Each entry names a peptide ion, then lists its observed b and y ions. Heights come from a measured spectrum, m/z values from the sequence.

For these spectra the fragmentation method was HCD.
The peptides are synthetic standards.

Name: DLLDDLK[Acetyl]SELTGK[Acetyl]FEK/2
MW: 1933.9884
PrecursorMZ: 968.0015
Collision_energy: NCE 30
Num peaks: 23
147.1128 12 y1
229.1183 81 b2
276.1554 11 y2
342.2024 24 b3
423.2238 41 y3
457.2293 22 b4
572.2562 32 b5
593.3293 13 y4
625.8350 3 y10^2+
650.3508 47 y5
685.3403 17 b6
751.3985 47 y6
855.4458 10 b7
864.4825 32 y7
942.4778 2 b8
993.5251 25 y8
1071.5205 3 b9
1080.5571 100 y9
1250.6627 46 y10
1363.7467 10 y11
1478.7737 10 y12
1593.8007 11 y13
1706.8848 1 y14

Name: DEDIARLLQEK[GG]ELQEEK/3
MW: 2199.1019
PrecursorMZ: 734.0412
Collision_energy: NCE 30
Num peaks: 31
147.1128 11 y1
245.0768 41 b2
276.1554 12 y2
350.6667 6 b6^2+
360.1038 50 b3
388.1953 2 y6^2+
405.1980 9 y3
407.2087 4 b7^2+
473.1878 5 b4
509.2642 10 y7^2+
533.2566 15 y4
573.7855 6 y8^2+
592.3013 2 b10^2+
637.8148 3 y9^2+
646.3406 24 y5
694.3568 3 y10^2+
700.3260 14 b6
713.3702 5 b11^2+
775.3832 32 y6
813.4101 21 b7
828.9494 16 y12^2+
864.4680 76 y13^2+
921.0100 39 y14^2+
926.4942 35 b8
962.9842 3 b15^2+
978.5234 100 y15^2+
1017.5211 16 y7
1054.5527 19 b9
1146.5637 15 y8
1183.5953 13 b10
1274.6223 7 y9

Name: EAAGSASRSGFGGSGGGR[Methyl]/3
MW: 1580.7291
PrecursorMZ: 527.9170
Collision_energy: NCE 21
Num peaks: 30
201.0870 20 b2
224.1192 6 y5^2+
252.6299 6 y6^2+
281.1406 8 y7^2+
303.1775 5 y3
329.1456 2 b4
354.6748 12 y8^2+
360.1990 23 y4
383.1855 2 y9^2+
416.1776 3 b5
426.7016 3 y10^2+
447.2310 15 y5
487.2147 2 b6
504.2525 24 y6
504.7521 12 y11^2+
511.2385 5 b11^2+
539.7493 4 b12^2+
548.2681 72 y12^2+
561.2739 49 y7
568.2599 2 b13^2+
583.7867 91 y13^2+
611.7760 2 b14^2+
627.3027 57 y14^2+
655.8134 91 y15^2+
691.3320 100 y16^2+
708.3423 5 y8
726.8505 4 y17^2+
765.3638 2 y9
852.3959 2 y10
874.4013 1 b10

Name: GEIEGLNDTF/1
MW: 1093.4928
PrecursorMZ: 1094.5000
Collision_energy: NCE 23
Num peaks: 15
187.0713 4 b2
267.1339 5 y2
300.1554 13 b3
382.1609 2 y3
429.1980 12 b4
486.2195 25 b5
496.2038 19 y4
599.3035 100 b6
609.2878 19 y5
666.3093 61 y6
713.3464 41 b7
795.3519 58 y7
828.3734 68 b8
908.4360 37 y8
929.4211 99 b9

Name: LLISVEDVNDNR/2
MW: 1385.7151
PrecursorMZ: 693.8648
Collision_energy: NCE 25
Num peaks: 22
175.1190 1 y1
227.1754 72 b2
289.1619 9 y2
340.2595 13 b3
404.1888 3 y3
427.2915 9 b4
480.7227 6 y8^2+
518.2318 14 y4
524.2387 2 y9^2+
526.3599 4 b5
580.7808 33 y10^2+
617.3002 11 y5
637.3228 6 y11^2+
655.4025 1 b6
732.3271 25 y6
770.4294 3 b7
861.3697 70 y7
960.4381 32 y8
1047.4701 100 y9
1098.5677 1 b10
1160.5542 47 y10
1273.6383 2 y11

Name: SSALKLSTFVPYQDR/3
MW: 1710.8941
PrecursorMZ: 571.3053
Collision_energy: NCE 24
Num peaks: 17
175.0713 1 b2
175.1190 2 y1
339.6639 56 y5^2+
359.1925 1 b4
389.1981 5 y6^2+
418.2045 3 y3
468.2635 3 b9^2+
487.2875 1 b5
517.7977 1 b10^2+
581.2678 6 y4
600.3715 2 b6
678.3206 100 y5
769.4223 2 y13^2+
777.3890 4 y6
788.4512 7 b8
935.5197 39 b9
1034.5880 11 b10

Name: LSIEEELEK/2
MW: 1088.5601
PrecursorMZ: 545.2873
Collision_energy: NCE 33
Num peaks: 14
147.1128 17 y1
201.1234 58 b2
276.1554 18 y2
314.2074 1 b3
389.2395 24 y3
443.2500 2 b4
445.2293 16 y7^2+
518.2820 17 y4
572.2926 1 b5
647.3246 48 y5
701.3352 4 b6
776.3672 100 y6
889.4513 82 y7
976.4833 92 y8

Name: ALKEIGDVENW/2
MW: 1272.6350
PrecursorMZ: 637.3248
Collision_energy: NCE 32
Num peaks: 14
185.1284 9 b2
205.0972 100 y1
313.2234 16 b3
319.1401 52 y2
364.2029 5 b7^2+
442.2660 50 b4
448.1827 7 y3
555.3501 39 b5
612.3715 8 b6
727.3985 38 b7
826.4669 36 b8
955.5095 24 b9
1069.5524 27 b10
1089.5211 9 y9

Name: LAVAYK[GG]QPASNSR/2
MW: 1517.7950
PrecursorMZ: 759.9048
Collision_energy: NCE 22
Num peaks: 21
175.1190 2 y1
185.1284 6 b2
262.1510 2 y2
284.1969 9 b3
355.2340 8 b4
376.1939 3 y3
463.2259 6 y4
501.2598 4 y8^2+
518.2973 7 b5
534.2631 3 y5
582.7914 15 y9^2+
618.3100 27 y10^2+
631.3158 54 y6
667.8442 28 y11^2+
759.3744 100 y7
888.4938 30 b7
1001.5123 23 y8
1056.5836 4 b9
1164.5756 20 y9
1235.6127 11 y10
1334.6812 2 y11

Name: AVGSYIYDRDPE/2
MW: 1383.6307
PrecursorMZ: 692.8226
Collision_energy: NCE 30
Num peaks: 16
171.1128 41 b2
228.1343 15 b3
245.1132 28 y2
315.1663 12 b4
360.1401 4 y3
478.2296 7 b5
516.2413 20 y4
535.7431 4 y8^2+
591.3137 3 b6
631.2682 27 y5
794.3315 100 y6
907.4156 60 y7
1070.4789 33 y8
1140.5320 14 b10
1157.5110 9 y9
1214.5323 64 y10

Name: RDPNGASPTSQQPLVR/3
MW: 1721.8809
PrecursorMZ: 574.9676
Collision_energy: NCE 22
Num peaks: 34
175.1190 9 y1
242.6657 9 y4^2+
270.6299 2 b5^2+
272.1353 2 b2
274.1874 3 y2
306.1484 8 b6^2+
306.6950 2 y5^2+
349.6645 14 b7^2+
370.7243 3 y6^2+
398.1908 2 b8^2+
414.2403 4 y7^2+
448.7147 9 b9^2+
483.2310 14 b4
484.3242 51 y4
492.2307 3 b10^2+
513.2905 100 y9^2+
540.2525 7 b5
556.2599 9 b11^2+
556.8066 23 y10^2+
611.2896 39 b6
612.3828 21 y5
620.2892 27 b12^2+
698.3217 75 b7
725.3577 3 b14^2+
740.4413 13 y6
774.8919 5 b15^2+
827.4734 14 y7
896.4221 7 b9
928.5211 7 y8
983.4541 3 b10
1025.5739 16 y9
1111.5127 2 b11
1112.6058 2 y10
1239.5713 2 b12

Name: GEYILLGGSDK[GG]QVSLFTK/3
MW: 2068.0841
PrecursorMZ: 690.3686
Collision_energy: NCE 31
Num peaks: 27
147.1128 13 y1
187.0713 30 b2
248.1605 33 y2
350.1347 74 b3
395.2289 33 y3
463.2187 33 b4
508.3130 15 y4
532.8086 13 y8^2+
576.3028 19 b5
590.3220 8 y9^2+
595.3450 52 y5
633.8381 28 y10^2+
662.3488 25 y11^2+
689.3868 6 b6
690.8595 100 y12^2+
694.4134 33 y6
747.4016 79 y13^2+
803.9436 72 y14^2+
822.4720 24 y7
860.4856 20 y15^2+
942.0173 12 y16^2+
1064.6099 9 y8
1179.6368 6 y9
1266.6688 4 y10
1323.6903 4 y11
1380.7118 17 y12
1493.7958 3 y13